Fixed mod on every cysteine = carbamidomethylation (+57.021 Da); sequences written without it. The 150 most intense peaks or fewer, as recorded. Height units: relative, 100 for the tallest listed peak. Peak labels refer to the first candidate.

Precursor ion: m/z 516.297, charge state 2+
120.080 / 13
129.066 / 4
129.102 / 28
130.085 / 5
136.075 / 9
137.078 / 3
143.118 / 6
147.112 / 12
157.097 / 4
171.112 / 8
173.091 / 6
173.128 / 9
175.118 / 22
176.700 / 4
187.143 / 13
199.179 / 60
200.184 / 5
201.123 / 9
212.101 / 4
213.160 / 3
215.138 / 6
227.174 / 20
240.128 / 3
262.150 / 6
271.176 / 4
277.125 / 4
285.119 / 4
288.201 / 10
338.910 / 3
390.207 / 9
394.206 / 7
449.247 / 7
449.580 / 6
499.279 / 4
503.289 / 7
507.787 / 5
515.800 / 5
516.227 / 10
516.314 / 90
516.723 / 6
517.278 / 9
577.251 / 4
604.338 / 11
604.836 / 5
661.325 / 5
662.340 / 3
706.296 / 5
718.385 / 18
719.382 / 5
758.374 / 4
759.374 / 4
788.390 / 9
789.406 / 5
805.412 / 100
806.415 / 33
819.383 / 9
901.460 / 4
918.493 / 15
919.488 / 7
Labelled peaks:
internal LS-CO	173.128
y1	175.118
internal TI-CO	187.143
a2	199.179
a2 M+1	200.184
internal LS	201.123
internal TI	215.138
b2	227.174
y2	262.150
y3	390.207
y7-H2O++	394.206
y4	503.289
y5	604.338
y6	718.385
y6 M+1	719.382
y7-NH3	788.390
y7	805.412
y7 M+1	806.415
y8-NH3	901.460
y8	918.493
y8 M+1	919.488
Candidates, best first:
* LLSNTIQSR (almost certain)
PTMs: none | Molecular formula: C43H78N14O15 | Calculated mass: 1030.5771 Da | Backbone bonds with an ion: 8 of 8 | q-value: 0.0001 | Measured neutral mass: 1030.579 Da | Order taken from the database: none

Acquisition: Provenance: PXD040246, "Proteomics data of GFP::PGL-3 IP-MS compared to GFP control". The sample was prepared from Caenorhabditis elegans. Sample conditions: material: embryos; treatment: heat stress (26 °C); extract: GFP-Trap immunoprecipitation. Protein cleavage by trypsin. Data were collected with HCD fragmentation on Orbitrap Exploris 480.